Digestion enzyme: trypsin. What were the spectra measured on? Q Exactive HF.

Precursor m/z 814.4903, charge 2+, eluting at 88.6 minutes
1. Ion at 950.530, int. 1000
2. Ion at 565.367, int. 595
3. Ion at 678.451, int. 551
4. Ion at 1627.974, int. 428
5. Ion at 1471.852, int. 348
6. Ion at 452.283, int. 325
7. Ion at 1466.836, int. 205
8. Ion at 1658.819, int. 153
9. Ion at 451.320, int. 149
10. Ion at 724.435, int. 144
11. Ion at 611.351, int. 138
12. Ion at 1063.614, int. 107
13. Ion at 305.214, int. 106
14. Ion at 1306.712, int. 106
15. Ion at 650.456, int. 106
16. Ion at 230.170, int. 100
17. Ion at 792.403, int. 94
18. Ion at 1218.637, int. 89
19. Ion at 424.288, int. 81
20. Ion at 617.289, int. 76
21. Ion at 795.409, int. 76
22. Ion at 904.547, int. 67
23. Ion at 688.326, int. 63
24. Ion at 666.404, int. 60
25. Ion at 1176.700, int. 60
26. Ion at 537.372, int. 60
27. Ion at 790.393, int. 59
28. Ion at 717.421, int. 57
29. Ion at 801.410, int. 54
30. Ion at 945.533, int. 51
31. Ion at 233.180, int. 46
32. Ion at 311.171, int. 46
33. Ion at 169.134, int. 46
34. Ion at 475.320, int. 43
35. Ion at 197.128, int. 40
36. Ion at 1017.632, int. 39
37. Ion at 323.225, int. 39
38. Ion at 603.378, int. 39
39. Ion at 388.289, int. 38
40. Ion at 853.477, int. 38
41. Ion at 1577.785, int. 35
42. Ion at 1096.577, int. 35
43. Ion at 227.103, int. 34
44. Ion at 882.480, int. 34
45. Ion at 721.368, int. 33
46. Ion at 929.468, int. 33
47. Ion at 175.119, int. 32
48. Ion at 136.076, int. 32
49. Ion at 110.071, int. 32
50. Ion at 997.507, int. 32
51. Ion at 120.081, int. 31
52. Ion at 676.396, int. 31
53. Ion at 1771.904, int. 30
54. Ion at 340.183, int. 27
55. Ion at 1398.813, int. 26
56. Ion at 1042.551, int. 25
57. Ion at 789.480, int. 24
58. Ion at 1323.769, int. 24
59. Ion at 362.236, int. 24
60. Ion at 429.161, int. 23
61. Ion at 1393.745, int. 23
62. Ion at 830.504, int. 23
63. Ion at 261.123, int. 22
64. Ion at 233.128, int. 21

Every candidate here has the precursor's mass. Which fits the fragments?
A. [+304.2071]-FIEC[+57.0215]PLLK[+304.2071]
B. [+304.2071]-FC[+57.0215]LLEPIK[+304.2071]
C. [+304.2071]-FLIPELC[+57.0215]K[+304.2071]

C.

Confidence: high, 99%
Peak identities: 451.320 y1 | 611.351 y2 | 724.435 y3 | 853.477 y4 | 950.530 y5 | 1063.614 y6 | 1176.700 y7 | 452.283 b1 | 565.367 b2 | 678.451 b3 | 904.547 b5 | 1017.632 b6 | 424.288 a1 | 537.372 a2 | 650.456 a3 | 1627.974 precursor | 227.103 int. PE | 120.081 immonium F | 305.214 whole tag